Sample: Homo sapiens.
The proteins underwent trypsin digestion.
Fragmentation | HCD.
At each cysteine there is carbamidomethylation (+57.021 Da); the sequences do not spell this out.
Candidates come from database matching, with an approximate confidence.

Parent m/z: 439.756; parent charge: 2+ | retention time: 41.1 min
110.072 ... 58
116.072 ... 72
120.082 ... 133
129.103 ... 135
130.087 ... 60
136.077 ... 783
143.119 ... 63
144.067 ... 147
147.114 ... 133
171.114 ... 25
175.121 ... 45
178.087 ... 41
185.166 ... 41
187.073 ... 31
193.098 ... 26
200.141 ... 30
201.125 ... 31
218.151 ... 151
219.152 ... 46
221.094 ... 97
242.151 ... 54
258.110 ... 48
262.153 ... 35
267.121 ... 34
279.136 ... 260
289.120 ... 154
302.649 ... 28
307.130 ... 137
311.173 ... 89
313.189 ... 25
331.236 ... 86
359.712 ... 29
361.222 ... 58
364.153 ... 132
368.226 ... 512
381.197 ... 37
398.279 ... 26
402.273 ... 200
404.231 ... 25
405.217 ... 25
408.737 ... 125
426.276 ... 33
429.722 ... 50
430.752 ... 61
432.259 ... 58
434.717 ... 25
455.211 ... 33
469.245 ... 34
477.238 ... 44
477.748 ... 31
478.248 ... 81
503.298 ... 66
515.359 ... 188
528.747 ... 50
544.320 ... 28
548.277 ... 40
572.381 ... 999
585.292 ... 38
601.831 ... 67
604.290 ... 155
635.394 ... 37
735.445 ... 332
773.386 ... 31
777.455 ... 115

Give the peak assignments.
572.381 -> y6; 136.077 -> imm. Y; 368.226 -> y7^2+; 735.445 -> y7; 279.136 -> a2; 402.273 -> y4; 515.359 -> y5; 289.120 -> b2-H2O; 218.151 -> y2; 144.067 -> b1; 307.130 -> b2; 129.103 -> y1-H2O; 147.114 -> y1; 364.153 -> b3; 221.094 -> internal YG; 331.236 -> y3; 116.072 -> a1; 143.119 -> internal GL-CO; 430.752 -> parent-H2O^2+; 130.087 -> y1-NH3; 242.151 -> internal GLA; 477.238 -> b4; 548.277 -> b5; 201.125 -> y2-NH3; 200.141 -> y2-H2O; 359.712 -> y7-NH3^2+; 193.098 -> internal YG-CO; 405.217 -> internal YGLA; 171.114 -> internal GL

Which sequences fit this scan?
{"[+42.0106]-TYGLALAK": "secure"}

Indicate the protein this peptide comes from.
Transketolase-like protein 2 (TKTL2, Q9H0I9), residues 324 to 331.